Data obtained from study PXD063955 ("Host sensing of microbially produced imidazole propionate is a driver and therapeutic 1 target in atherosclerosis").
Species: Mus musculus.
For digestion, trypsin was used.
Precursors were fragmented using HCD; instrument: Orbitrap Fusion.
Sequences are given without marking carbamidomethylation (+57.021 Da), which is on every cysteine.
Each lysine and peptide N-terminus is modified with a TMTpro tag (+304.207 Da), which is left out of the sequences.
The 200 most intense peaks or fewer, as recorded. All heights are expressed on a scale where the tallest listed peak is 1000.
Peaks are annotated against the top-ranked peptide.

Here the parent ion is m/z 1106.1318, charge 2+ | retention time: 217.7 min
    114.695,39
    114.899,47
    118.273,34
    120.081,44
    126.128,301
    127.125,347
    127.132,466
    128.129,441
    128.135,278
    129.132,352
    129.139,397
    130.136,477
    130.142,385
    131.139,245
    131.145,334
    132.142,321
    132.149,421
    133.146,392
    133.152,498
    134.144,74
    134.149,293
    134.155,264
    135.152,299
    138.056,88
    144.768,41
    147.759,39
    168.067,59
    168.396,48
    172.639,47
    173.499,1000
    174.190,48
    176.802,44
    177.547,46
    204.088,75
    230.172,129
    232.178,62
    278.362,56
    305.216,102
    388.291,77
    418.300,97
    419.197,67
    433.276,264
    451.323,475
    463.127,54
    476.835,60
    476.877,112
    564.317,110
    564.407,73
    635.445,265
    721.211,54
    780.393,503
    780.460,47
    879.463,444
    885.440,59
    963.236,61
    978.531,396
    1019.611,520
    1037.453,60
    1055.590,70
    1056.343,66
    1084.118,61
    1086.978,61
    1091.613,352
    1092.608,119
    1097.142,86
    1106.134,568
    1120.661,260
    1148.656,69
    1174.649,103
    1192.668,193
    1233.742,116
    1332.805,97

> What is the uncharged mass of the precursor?
First m/z − 1.00728, then × 2: 2210.249 Da.

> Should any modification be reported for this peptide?
No modifications to list.

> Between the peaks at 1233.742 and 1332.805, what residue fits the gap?
A difference of 99.063 is observed; it matches valine (V), residue mass 99.068.

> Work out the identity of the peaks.
p^2+ 1106.134 | y7 1019.611 | b4 780.393 | tag reporter 133.152 | tag reporter 130.136 | y1 451.323 | tag reporter 127.132 | b5 879.463 | tag reporter 128.129 | tag reporter 132.149 | tag reporter 129.139 | b6 978.531 | tag reporter 133.146 | tag reporter 130.142 | tag reporter 129.132 | b7 1091.613 | tag reporter 127.125 | tag reporter 131.145 | tag reporter 132.142 | tag reporter 126.128 | tag reporter 135.152 | tag reporter 134.149 | tag reporter 128.135 | y3 635.445 | tag reporter 134.155 | b1 433.276 | y8 1120.661 | tag reporter 131.139 | b8 1192.668 | b7 isotope 1092.608 | y9 1233.742 | b2 564.317 | b8-18 1174.649 | tag ion 305.216 | y10 1332.805 | p-18^2+ 1097.142 | tag reporter 134.144 | y2 564.407

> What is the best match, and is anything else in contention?
QMTDVVLTPATDALK
Assignment confidence: 0.99
Other possibilities: -

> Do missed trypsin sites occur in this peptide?
No, none.

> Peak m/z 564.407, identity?
The ion y2 accounts for m/z 564.407: the last 2 residues (LK), charge 1+.